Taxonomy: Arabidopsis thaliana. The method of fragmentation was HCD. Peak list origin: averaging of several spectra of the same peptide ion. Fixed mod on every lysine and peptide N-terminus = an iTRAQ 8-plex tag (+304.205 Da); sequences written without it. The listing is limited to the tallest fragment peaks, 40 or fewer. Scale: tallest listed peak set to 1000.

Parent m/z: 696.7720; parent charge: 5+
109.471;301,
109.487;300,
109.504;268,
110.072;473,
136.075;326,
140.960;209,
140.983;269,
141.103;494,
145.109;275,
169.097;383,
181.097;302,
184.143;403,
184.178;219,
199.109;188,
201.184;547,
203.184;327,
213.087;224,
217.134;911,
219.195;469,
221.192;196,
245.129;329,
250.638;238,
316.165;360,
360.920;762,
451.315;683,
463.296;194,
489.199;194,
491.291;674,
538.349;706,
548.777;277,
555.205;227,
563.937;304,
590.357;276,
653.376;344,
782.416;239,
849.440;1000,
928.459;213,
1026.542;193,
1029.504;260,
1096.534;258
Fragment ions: 110.072 (imm(H)); 316.165 (internal PAF); 451.315 (y1); 463.296 (a1); 489.199 (internal PFED); 491.291 (b1); 538.349 (y2); 590.357 (b2); 653.376 (y3); 782.416 (y4); 849.440 (b5); 1026.542 (y6)
Assignment: WVGSDPTLPAFLLNSHTDVVPFEDSK (strong, 90%)
Mods: only the fixed ones; Elemental formula: C146[13C]14H243N37[15N]2O47; Theoretical neutral mass: 3478.8234 Da; Intensity explained: 36%